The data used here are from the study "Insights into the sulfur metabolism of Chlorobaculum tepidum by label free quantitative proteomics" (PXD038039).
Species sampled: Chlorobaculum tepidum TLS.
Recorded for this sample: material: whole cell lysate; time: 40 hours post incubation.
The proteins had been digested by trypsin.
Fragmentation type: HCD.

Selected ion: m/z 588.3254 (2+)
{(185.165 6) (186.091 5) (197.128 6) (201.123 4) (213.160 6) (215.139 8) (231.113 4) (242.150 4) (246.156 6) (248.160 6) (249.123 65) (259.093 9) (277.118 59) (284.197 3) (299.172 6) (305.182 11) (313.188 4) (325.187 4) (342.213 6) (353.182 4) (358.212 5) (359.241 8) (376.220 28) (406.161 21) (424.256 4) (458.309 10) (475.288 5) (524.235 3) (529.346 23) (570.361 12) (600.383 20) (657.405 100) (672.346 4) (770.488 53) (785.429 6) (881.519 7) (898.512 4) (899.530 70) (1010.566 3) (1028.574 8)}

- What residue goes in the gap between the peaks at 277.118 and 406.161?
  They sit 129.043 apart, and that matches glutamate (E) (residue mass 129.043).

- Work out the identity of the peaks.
  185.165 [int(VL-CO)]; 213.160 [int(VL)]; 242.150 [int(LGA)]; 246.156 [y2]; 249.123 [a2]; 259.093 [int(EE)]; 277.118 [b2]; 284.197 [int(AVL)]; 299.172 [int(GAAV)]; 313.188 [int(LGAA)]; 342.213 [y3-NH3]; 359.241 [y3]; 406.161 [b3]; 458.309 [y4]; 529.346 [y5]; 600.383 [y6]; 657.405 [y7]; 770.488 [y8]; 881.519 [y9-H2O]; 899.530 [y9]; 1010.566 [y10-H2O]; 1028.574 [y10]

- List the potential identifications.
  FEELGAAVLAR
Conf.: high